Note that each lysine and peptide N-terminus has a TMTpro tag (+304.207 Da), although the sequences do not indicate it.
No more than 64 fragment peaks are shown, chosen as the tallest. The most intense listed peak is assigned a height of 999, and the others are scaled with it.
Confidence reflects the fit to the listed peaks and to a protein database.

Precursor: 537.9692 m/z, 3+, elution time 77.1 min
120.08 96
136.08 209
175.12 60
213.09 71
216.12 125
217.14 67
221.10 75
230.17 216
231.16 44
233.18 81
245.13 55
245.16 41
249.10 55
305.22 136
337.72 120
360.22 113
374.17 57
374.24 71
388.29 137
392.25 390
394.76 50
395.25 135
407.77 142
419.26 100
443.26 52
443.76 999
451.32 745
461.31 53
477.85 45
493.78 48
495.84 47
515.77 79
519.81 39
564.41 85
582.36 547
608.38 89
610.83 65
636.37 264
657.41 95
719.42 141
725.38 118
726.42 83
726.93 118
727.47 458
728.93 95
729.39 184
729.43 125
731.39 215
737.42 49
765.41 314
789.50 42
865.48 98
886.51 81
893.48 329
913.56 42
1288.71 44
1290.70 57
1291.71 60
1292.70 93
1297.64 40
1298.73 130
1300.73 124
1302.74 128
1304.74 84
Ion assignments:
120.08 → imm F
305.22 → cleaved tag
360.22 → y3(2+)
374.17 → internal PFE
392.25 → b1
451.32 → y1
461.31 → a2
515.77 → b6(2+)
582.36 → y2
608.38 → a3
610.83 → y7(2+)
636.37 → b3
719.42 → y3
737.42 → a4
765.41 → b4
865.48 → a5
893.48 → b5
Sequences that fit: {"SPFEQHMK": "firm"}
Modified residues: only the fixed ones
Molecular formula: C60[13C]14H116N14[15N]4O19S
Theoretical neutral mass: 1610.8736 Da
Bonds covered: 6 of 7
Protein match: Protein FAM3A (Fam3a, Q9D8T0)
Protein positions: 195-202
Neutral mass: 1610.886 Da
Residues the ladder does not order: P2-F3

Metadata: Biological source: Mus musculus. Conditions of this sample: run type: fraction series; material: hippocampus; fraction: 1. The peptides result from digestion with trypsin. These are HCD spectra acquired on Orbitrap Exploris 480.